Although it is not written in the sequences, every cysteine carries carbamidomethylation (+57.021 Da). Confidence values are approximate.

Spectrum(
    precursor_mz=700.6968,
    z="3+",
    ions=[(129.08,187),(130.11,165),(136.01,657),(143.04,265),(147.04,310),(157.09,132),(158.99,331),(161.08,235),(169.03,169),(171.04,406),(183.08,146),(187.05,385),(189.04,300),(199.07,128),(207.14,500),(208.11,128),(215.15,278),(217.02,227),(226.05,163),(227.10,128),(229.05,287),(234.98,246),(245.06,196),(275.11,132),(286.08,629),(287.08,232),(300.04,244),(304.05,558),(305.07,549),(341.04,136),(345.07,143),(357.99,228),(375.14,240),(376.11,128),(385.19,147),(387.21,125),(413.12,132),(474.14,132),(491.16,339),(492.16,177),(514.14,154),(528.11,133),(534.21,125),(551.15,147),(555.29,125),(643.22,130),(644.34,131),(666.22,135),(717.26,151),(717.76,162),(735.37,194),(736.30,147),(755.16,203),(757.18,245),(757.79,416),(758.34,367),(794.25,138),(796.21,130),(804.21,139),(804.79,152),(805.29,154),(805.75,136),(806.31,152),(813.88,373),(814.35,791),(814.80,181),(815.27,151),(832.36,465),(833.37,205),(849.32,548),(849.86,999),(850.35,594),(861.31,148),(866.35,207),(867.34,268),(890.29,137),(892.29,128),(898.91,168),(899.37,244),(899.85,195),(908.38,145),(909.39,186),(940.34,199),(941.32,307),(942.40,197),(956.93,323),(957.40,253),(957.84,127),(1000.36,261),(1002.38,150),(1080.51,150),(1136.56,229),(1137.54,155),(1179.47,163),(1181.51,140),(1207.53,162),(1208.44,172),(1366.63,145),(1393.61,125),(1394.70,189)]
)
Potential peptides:
  STDVAIDIERPAPPFWGTK: near certain
Modifications: none | Molecular formula: C96H146N24O29 | Calculated mass: 2099.0688 Da | Mass error: -0.1 ppm | Matched intensity: 34% | Bond coverage: 11 of 18 | Protein match: Methionine synthase (Tery_2492, Q111X5) | Location: 941-959 | Organism: Trichodesmium erythraeum | Observed mass: 2099.069 Da | Order not shown by the fragments: S1-T2, D7-I8, E9-A12, P14-F15, G17-T18
Fragment ions: y1 = 147.04 | y3 = 305.07 | y4 = 491.16 | y6 = 735.37 | y7 = 832.36 | y11++ = 643.22 | y13++ = 757.79 | y14++ = 814.35 | y15++ = 849.86 | y17++ = 956.93 | b2 = 189.04 | b3 = 304.05 | b5 = 474.14 | y1-H2O = 129.08 | y6-H2O = 717.26 | b2-H2O = 171.04 | b3-H2O = 286.08 | a2 = 161.08 | a4 = 375.14 | y16++ or b16++ = 898.91 | imm. W = 158.99 | y7 13C = 833.37

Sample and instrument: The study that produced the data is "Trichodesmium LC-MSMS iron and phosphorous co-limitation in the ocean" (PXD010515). Source species: Trichodesmium erythraeum IMS101. Experimental condition: strain: IMS101. Digestion was done with trypsin. Instrument of acquisition: Orbitrap Fusion. Fragment m/z values are accurate only to about 0.5.